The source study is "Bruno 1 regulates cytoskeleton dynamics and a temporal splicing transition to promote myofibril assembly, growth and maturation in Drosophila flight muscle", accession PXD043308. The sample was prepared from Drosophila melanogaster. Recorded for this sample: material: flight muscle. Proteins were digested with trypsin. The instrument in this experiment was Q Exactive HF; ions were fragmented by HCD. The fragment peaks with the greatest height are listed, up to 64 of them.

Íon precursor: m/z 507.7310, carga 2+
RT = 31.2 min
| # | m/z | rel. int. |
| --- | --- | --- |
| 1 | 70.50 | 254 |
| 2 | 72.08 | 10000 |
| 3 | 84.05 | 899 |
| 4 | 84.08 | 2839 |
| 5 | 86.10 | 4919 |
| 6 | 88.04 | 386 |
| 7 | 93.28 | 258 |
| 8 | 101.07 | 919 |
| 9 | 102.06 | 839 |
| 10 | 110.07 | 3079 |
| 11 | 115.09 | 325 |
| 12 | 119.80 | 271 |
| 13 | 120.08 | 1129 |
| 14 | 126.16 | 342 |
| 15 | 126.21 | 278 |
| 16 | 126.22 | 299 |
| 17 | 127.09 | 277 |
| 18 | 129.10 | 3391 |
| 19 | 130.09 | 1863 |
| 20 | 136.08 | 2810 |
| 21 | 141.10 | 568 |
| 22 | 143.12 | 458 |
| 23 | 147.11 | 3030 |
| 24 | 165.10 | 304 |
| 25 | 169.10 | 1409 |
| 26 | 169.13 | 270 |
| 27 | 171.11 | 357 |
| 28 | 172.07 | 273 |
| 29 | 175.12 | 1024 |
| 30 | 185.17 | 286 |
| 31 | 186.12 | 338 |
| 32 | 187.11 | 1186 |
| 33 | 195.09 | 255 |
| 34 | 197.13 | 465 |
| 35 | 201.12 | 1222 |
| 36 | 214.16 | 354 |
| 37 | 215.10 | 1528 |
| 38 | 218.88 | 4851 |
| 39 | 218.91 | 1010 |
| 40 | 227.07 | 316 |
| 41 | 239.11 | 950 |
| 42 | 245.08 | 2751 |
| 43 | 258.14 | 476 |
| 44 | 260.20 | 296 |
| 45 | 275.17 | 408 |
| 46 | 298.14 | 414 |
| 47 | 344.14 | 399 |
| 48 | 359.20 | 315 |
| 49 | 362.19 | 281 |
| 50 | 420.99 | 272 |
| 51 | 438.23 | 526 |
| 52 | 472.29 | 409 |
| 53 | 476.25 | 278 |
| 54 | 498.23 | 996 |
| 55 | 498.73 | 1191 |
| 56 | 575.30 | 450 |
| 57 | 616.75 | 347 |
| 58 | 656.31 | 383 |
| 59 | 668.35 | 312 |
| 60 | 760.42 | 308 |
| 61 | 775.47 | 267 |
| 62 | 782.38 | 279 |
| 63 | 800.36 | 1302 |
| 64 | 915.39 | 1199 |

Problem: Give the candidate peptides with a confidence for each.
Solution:
1. VDGSSMYQK [99%]

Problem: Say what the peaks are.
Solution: Imm-V 72.08, y1-18 129.10, y1 147.11, Imm-K-17 84.08, Imm-Y 136.08, y1-17 130.09, b2 215.10, y7 800.36, y8 915.39, precursor-18^2+ 498.73, a2 187.11, Imm-Q 101.07, Imm-Q-17 84.05, y3 438.23, y2-17 258.14, y2 275.17, Imm-D 88.04, y5 656.31

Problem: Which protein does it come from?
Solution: Ryanodine receptor (RyR, Q24498), residues 657 to 665.

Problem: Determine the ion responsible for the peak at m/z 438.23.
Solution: The peak at m/z 438.23 is the ion y3, which here means the last 3 residues (YQK), charge 1+.